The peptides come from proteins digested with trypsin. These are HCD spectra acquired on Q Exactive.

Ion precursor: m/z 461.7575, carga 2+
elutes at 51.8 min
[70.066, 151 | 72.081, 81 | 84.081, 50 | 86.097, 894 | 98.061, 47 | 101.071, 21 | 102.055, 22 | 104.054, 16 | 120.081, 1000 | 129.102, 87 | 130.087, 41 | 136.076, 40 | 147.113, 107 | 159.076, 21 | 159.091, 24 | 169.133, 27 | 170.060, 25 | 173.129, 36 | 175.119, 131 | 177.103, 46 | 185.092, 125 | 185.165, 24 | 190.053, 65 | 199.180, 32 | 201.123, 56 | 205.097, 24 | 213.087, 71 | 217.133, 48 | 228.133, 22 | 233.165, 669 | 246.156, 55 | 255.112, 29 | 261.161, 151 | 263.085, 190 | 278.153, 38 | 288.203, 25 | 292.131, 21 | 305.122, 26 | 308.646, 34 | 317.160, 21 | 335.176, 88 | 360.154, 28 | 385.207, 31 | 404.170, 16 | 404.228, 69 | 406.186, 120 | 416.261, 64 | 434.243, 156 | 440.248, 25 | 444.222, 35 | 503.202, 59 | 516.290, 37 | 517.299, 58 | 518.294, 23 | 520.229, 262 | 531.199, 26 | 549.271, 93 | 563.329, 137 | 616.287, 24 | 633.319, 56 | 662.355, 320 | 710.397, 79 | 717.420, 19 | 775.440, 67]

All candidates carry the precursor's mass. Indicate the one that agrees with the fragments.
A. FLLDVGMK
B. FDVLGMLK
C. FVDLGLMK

Best fit: A
Matches among the b and y ions: 8 for A, 2 for B and 3 for C.

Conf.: confident
Peak annotations: 72.08 immonium V, 84.08 immonium K-NH3, 86.10 immonium L/I, 104.05 immonium M, 120.08 immonium F, 129.10 y1-H2O, 130.09 y1-NH3, 147.11 y1, 233.17 a2, 261.16 b2, 278.15 y2, 335.18 y3, 385.21 int. LDVG, 434.24 y4, 549.27 y5, 662.36 y6, 775.44 y7